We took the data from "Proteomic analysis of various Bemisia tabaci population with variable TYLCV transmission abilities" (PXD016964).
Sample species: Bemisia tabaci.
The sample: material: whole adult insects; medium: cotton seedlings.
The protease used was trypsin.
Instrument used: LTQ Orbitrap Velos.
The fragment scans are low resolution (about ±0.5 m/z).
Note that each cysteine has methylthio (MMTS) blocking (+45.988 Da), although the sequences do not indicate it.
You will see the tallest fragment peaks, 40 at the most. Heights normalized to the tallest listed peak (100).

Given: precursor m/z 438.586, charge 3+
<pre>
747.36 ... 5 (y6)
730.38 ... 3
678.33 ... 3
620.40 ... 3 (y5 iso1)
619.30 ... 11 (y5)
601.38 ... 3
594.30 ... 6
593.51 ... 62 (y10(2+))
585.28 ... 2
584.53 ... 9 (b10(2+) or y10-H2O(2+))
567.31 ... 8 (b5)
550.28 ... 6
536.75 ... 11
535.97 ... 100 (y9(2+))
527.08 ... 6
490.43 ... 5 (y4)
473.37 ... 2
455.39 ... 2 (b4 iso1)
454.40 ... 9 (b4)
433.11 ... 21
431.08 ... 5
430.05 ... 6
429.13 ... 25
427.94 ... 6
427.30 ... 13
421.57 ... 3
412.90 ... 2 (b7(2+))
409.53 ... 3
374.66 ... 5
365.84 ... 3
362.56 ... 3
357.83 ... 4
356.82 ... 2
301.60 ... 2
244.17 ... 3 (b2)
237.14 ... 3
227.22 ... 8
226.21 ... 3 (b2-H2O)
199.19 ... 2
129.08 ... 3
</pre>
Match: KDPILQEQSKK
Match probability: 99%
PTMs: none | Formula: C57H100N16O19 | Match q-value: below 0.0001 | Protein match: Plectin/eS10 N-terminal domain-containing protein (BEMITA_LOCUS1296, A0A9N9ZXQ0) | Position in protein: 49-59 | Neutral mass: 1312.736 Da